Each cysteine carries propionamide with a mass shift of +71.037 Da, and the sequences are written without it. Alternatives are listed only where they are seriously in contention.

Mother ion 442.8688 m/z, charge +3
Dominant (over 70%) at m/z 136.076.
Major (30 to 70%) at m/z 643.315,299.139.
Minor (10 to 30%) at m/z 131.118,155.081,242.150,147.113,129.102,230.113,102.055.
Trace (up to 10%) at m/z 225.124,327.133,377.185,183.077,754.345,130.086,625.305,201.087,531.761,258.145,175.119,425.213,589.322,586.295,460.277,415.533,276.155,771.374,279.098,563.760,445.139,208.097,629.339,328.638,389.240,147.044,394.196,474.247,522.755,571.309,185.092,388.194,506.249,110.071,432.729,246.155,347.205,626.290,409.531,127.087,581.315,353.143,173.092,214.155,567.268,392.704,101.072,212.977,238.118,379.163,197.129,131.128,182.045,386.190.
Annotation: 147.11 = y1, 129.10 = y1-H2O, 102.06 = a1, 183.08 = b2-H2O, 130.09 = y1-NH3, 201.09 = b2, 531.76 = y9-CH4SO 2+, 258.15 = y2-H2O, 589.32 = y5, 460.28 = y4, 276.16 = y2, 563.76 = y9 2+, 445.14 = b4-H2O, 389.24 = y3, 474.25 = y8-CH4SO 2+, 571.31 = y5-H2O, 506.25 = y8 2+, 432.73 = y7 2+, 173.09 = a2
Rank 1: EADM[Oxidation]M[Oxidation]KEALEK (99%)
Elemental formula: C53H91N13O22S2; Mass error: +0.2 ppm; Neutral mass: 1325.585 Da; Order not shown by the fragments: E1-A2, M5-K6

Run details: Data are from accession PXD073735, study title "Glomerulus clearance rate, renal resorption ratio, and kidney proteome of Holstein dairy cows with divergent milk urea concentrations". Origin (species): Bos taurus. Sample conditions: strain: German Holstein; material: kidney cortex and medulla; medium: total mixed ration, 15% crude protein. Digested with trypsin. Measured on Q Exactive HF.